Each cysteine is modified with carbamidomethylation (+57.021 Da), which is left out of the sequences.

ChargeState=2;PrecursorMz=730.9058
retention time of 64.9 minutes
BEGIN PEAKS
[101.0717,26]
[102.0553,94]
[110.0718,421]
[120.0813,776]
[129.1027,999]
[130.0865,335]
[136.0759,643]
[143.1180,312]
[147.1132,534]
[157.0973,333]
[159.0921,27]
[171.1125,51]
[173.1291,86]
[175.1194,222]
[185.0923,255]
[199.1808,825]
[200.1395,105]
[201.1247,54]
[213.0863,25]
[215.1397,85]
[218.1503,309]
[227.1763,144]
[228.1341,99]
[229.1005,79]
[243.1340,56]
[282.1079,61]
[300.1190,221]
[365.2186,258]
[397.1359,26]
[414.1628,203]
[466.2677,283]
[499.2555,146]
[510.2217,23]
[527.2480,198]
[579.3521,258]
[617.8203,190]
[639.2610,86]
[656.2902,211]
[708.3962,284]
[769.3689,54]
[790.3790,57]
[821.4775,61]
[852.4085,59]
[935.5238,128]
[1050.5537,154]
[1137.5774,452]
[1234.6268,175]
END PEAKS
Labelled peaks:
147.1132	y1
218.1503	y2
365.2186	y3
466.2677	y4
579.3521	y5
708.3962	y6
821.4775	y7
935.5238	y8
1050.5537	y9
1137.5774	y10
1234.6268	y11
617.8203	y11 2+
227.1763	b2
129.1027	y1-H2O
130.0865	y1-NH3
200.1395	y2-H2O
201.1247	y2-NH3
199.1808	a2
157.0973	internal PS-CO
185.0923	internal PS
215.1397	internal LT
228.1341	internal NL
243.1340	internal LE
282.1079	internal PSD-H2O
300.1190	internal PSD
414.1628	internal PSDN
527.2480	internal PSDNL
656.2902	internal PSDNLE
102.0553	imm. E
120.0813	imm. F
First choice: ILPSDNLELTFAK - very strong
Mods: none | Theoretical neutral mass: 1459.7922 Da | Error: +3.3 ppm | Explained intensity: 78% | Cleavages seen: 11 of 12 | Neutral mass: 1459.797 Da | Order taken from the database: none

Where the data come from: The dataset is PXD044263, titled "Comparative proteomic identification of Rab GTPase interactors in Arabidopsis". Sample: Arabidopsis thaliana. Proteolysis: trypsin. MS instrument: Q Exactive.